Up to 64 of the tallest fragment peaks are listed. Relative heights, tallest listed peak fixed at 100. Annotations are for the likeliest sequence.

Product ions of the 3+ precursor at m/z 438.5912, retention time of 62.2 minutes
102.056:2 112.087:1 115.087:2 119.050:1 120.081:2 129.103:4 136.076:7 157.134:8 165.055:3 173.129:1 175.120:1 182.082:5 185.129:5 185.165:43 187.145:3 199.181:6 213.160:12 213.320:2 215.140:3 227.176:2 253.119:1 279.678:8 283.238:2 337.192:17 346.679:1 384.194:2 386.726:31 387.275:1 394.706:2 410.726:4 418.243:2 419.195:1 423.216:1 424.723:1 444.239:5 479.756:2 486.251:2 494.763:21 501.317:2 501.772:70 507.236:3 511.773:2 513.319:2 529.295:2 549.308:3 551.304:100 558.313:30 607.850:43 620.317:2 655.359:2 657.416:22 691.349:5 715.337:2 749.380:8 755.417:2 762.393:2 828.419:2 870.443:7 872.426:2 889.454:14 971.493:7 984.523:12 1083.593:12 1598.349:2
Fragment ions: 387.275 y3 +LRV, 501.317 y4 +N, 657.416 y5 +R, 386.726 y6^2 +D, 444.239 y7^2 +D, 494.763 y8^2 +T, 551.304 y9^2 +L, 607.850 y10^2 +L, 213.160 b2 +VL, 755.417 y6-NH3, 870.443 y7-NH3, 971.493 y8-NH3, 486.251 y8-NH3^2, 1083.593 y9-H2O, 185.165 a2, 187.145 internal LT-CO, 199.181 internal LL-CO, 215.140 internal LT, 227.176 internal LL, 112.087 R-NH3 immonium
Top hit: VLLTDDRNLRV
How sure: almost certain
Modifications: none
Formula: C56H100N18O18
Calculated mass: 1312.7463 Da
Precursor mass error: +4.2 ppm
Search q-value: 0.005
Species: Homo sapiens
Residues whose order the peaks leave open: L9-V11

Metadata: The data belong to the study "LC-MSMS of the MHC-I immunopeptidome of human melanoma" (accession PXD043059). Sample organism: Homo sapiens. Experimental condition: extract: MHC class I immunoprecipitated peptides. The workflow contained no protease digestion step. Mass spectrometer used: orbitrap.